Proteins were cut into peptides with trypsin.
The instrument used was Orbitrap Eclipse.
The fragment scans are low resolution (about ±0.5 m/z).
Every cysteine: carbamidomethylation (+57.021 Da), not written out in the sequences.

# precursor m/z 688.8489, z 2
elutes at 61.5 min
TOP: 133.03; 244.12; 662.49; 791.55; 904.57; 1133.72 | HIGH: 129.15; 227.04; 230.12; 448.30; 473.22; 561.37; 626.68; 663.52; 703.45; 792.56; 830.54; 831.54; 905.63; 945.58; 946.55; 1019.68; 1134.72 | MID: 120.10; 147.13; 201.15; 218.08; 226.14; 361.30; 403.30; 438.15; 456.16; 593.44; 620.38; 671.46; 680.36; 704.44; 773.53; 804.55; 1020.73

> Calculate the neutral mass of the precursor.
1375.683 Da, found by subtracting 1.00728 from the m/z and multiplying the difference by 2.

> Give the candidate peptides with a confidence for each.
1) DQNDLETLSTLK [0.99]

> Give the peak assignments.
791.55 [y7], 1133.72 [y10], 662.49 [y6], 244.12 [b2], 904.57 [y8], 1134.72 [y10 13C], 448.30 [y4], 1019.68 [y9], 227.04 [b2-NH3], 473.22 [b4], 663.52 [y6 13C], 792.56 [y7 13C], 905.63 [y8 13C], 129.15 [y1-H2O], 561.37 [y5], 147.13 [y1], 773.53 [y7-H2O], 226.14 [b2-H2O], 1020.73 [y9 13C], 361.30 [y3], 456.16 [b4-NH3]

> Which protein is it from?
Uncharacterized protein (TGME49_244470, S8GFE9), residues 1980 to 1991.

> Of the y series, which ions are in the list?
y1, y3, y4, y5, y6, y7, y8, y9 and y10.

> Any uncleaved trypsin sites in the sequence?
No.

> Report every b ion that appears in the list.
b2 and b4.